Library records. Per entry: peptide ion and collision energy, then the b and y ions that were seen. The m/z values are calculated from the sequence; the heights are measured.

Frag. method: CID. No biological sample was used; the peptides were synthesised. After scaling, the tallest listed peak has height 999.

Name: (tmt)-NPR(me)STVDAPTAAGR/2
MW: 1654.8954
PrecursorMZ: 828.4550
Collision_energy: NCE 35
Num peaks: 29
344.213 220 b1
374.215 20 y4
429.227 20 y9++
441.266 20 b2
475.262 20 y5
507.283 60 b7++
542.801 20 b8++
572.315 30 y6
591.327 20 b9++
608.326 40 y12++
611.383 20 b3
641.851 50 b10++
643.352 999 y7
656.852 100 y13++
677.370 60 b11++
698.415 20 b4
712.888 70 b12++
741.399 170 b13++
758.379 40 y8
799.462 60 b5
857.448 30 y9
898.531 20 b6
958.495 30 y10
1013.558 999 b7
1045.527 50 y11
1084.595 30 b8
1312.697 40 y13
1424.770 30 b12
1481.791 50 b13

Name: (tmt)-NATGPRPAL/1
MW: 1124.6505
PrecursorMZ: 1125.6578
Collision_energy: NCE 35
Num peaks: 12
344.213 90 b1
415.250 210 b2
516.298 370 b3
553.346 110 y5
573.319 310 b4
610.367 190 y6
670.372 60 b5
711.415 130 y7
782.452 240 y8
826.473 999 b6
923.526 40 b7
994.563 370 b8

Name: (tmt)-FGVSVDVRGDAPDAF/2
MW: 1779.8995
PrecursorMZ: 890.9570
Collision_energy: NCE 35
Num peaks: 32
377.239 62 b1
434.260 75 b2
449.203 25 y4
520.240 37 y5
531.746 150 y10++
533.328 87 b3
545.316 50 b8++
573.827 25 b9++
581.280 12 y11++
620.361 75 b4
624.796 25 y12++
631.341 412 b10++
635.267 25 y6
666.859 112 b11++
674.331 25 y13++
692.289 37 y7
702.841 137 y14++
715.385 50 b12++
719.429 100 b5
772.899 749 b13++
808.418 537 b14++
834.456 999 b6
848.390 100 y8
933.524 50 b7
947.458 662 y9
1062.485 62 y10
1089.625 37 b8
1161.553 37 y11
1248.585 87 y12
1261.674 62 b10
1332.711 25 b11
1404.675 50 y14

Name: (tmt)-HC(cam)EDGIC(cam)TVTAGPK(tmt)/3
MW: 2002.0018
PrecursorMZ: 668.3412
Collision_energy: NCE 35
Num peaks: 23
351.721 20 y5++
376.276 71 y1
386.168 71 b4++
471.221 10 b6++
473.328 581 y2
527.260 20 b2
530.350 816 y3
531.794 204 y8++
551.236 51 b7++
601.387 255 y4
651.294 326 b9++
656.302 71 b3
701.818 173 b10++
702.435 479 y5
737.337 296 b11++
738.882 10 y12++
765.848 999 b12++
771.329 10 b4
801.503 20 y6
814.374 20 b13++
902.551 20 y7
941.435 41 b6
1101.465 10 b7

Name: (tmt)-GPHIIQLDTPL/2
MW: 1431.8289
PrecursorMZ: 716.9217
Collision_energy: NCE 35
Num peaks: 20
229.155 230 y2
330.202 90 y3
374.239 40 b5++
438.269 220 b6++
445.229 10 y4
494.811 170 b7++
521.303 70 b3
552.324 679 b8++
558.313 40 y5
573.830 10 y10++
602.848 999 b9++
634.387 190 b4
651.374 220 b10++
686.372 140 y6
747.471 220 b5
799.456 40 y7
875.530 140 b6
988.614 110 b7
1103.641 170 b8
1204.689 460 b9

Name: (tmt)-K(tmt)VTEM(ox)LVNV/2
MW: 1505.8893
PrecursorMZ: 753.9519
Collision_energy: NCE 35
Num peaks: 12
458.797 50 b4++
532.315 80 b5++
587.428 30 b1
588.857 250 b6++
638.391 999 b7++
686.497 40 b2
695.412 380 b8++
787.544 20 b3
916.587 50 b4
1063.622 20 b5
1176.706 40 b6
1275.775 60 b7

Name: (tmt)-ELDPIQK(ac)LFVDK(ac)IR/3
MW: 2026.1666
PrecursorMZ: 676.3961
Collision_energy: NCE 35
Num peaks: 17
288.203 160 y2
458.309 310 y3
548.316 999 b7++
573.336 220 y4
604.858 340 b8++
615.864 70 y9++
727.926 470 b10++
797.461 130 b5
819.472 589 y6
870.493 280 b12++
925.519 140 b6
927.035 629 b13++
932.556 210 y7
1095.625 70 b7
1102.662 70 y8
1208.709 60 b8
1355.777 50 b9

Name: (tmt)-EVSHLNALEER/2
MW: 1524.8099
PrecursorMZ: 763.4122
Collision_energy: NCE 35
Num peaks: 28
304.162 90 y2
359.213 160 b1
398.232 30 b5++
433.204 60 y3
455.253 50 b6++
458.281 90 b2
490.772 90 b7++
491.259 20 y8++
534.775 60 y9++
545.313 60 b3
546.288 50 y4
547.314 50 b8++
584.309 50 y10++
611.835 120 b9++
617.325 50 y5
676.356 90 b10++
682.372 130 b4
731.368 999 y6
795.456 110 b5
844.452 100 y7
909.499 90 b6
980.536 90 b7
981.511 140 y8
1068.543 180 y9
1093.620 60 b8
1167.612 170 y10
1222.663 140 b9
1351.706 110 b10

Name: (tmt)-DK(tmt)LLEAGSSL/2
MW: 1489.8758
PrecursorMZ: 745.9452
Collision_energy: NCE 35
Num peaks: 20
219.134 30 y2
306.166 20 y3
345.197 220 b1
434.225 20 y5
529.337 979 b5++
563.267 10 y6
564.855 539 b6++
573.850 10 y9++
593.366 689 b7++
636.882 999 b8++
676.351 10 y7
680.398 859 b9++
702.455 60 b2
815.539 120 b3
928.623 150 b4
1057.666 220 b5
1128.703 80 b6
1146.693 300 y9
1185.724 60 b7
1272.756 10 b8

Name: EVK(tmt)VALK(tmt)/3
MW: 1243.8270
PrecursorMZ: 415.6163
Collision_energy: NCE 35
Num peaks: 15
229.118 20 b2
245.184 60 y2++
280.702 40 y3++
293.692 50 b3++
330.236 70 y4++
343.226 210 b4++
376.276 509 y1
378.744 999 b5++
435.287 160 b6++
489.360 859 y2
508.865 200 y5++
558.399 20 y6++
560.397 300 y3
586.376 90 b3
659.465 20 y4

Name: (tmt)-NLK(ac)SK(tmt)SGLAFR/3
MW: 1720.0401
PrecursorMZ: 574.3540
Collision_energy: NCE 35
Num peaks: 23
175.119 60 y1
314.205 20 b3++
322.187 30 y2
344.213 110 b1
357.721 20 b4++
393.224 30 y3
457.297 60 b2
504.314 40 y7++
506.309 30 y4
536.350 160 b5++
547.830 150 y8++
563.330 80 y5
579.866 40 b6++
608.377 320 b7++
627.403 90 b3
632.882 190 y9++
650.362 180 y6
664.919 599 b8++
689.424 250 y10++
700.437 999 b9++
714.435 30 b4
773.971 629 b10++
1094.652 20 y8

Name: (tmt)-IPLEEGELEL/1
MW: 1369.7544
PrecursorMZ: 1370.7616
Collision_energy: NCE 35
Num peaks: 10
440.307 10 b2
553.391 40 b3
682.434 160 b4
689.335 20 y6
811.476 200 b5
868.498 80 b6
997.540 559 b7
1028.515 659 y9
1110.624 549 b8
1239.667 999 b9